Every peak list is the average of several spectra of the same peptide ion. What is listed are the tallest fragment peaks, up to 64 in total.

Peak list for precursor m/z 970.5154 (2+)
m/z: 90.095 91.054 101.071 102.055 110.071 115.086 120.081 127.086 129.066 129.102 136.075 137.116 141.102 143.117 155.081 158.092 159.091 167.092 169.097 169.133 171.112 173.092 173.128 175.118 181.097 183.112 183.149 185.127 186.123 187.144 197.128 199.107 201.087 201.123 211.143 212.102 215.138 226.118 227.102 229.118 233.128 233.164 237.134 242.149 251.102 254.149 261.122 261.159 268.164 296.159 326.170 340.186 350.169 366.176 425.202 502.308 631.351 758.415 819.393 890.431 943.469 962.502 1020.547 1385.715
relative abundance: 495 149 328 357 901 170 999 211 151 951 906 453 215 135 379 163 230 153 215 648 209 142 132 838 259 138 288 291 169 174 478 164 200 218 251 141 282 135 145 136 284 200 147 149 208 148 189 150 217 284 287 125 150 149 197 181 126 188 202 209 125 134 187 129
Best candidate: Q[-17.0265]ALELPRELFEEQAKR (90%)
Molecular formula: C86H138N24O27
Intensity explained: 28%
Protein: Trigger factor (tig, P0A850)
Taxon: Escherichia coli
Assignments: immonium F = 120.081, y1 = 175.118, a2 = 155.081, immonium E = 102.055, immonium Q = 101.071, b3 = 296.159, a3 = 268.164, y7-NH3 = 890.431, b4 = 425.202, y12^2 = 758.415, y8 = 1020.547, y4 = 502.308, y1-NH3 = 158.092, y11-NH3 = 1385.715, y5 = 631.351, internal ELP = 340.186

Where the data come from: Taxonomy: Escherichia coli. Fragmentation | HCD.